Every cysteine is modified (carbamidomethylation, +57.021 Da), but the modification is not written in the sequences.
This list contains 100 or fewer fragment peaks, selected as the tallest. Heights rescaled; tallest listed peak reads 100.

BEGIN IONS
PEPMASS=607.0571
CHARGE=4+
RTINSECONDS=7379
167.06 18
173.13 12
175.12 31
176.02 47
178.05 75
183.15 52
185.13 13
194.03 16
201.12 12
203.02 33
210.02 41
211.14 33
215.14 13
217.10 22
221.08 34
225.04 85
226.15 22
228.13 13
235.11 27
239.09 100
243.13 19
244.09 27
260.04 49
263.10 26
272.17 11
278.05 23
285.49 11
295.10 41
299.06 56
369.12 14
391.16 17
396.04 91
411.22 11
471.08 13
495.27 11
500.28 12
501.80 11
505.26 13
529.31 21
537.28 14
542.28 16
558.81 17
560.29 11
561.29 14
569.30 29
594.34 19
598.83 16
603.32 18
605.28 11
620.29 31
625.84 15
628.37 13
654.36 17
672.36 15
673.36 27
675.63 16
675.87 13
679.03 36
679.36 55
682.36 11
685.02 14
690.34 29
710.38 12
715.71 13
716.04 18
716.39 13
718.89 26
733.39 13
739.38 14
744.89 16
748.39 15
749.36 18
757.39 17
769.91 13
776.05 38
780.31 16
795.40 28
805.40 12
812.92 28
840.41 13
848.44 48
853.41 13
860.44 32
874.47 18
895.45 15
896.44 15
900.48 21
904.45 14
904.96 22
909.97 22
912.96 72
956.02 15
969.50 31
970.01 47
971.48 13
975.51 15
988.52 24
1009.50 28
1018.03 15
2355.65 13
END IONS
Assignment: FDQPLEASTWLKNFKTTNER, confident, 99%
Modifications: none
Molecular formula: C109H165N29O34
Calculated monoisotopic mass: 2424.2074 Da
Mass error: -3.3 ppm
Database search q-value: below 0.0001
Measured neutral mass: 2424.199 Da
Fragment ions:
175.12: y1
235.11: a2
263.10: b2
391.16: b3
411.22: int. PLEA
505.26: y8^2+
542.28: y13^3+
560.29: y9-18^2+
569.30: y9^2+
620.29: y5
625.84: y10^2+
679.03: y17^3+
679.36: y17^3+ M+1
710.38: y11-17^2+
718.89: y11^2+
748.39: y6
812.92: y13^2+
848.44: y14^2+
895.45: y7
904.45: y15-17^2+
904.96: y15-17^2+ M+1
912.96: y15^2+
969.50: y16^2+
970.01: y16^2+ M+1
1009.50: y8
1018.03: y17^2+

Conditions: Species listed for the study: Homo sapiens and Mus musculus. Enzyme: trypsin. What were the spectra measured on? Q Exactive.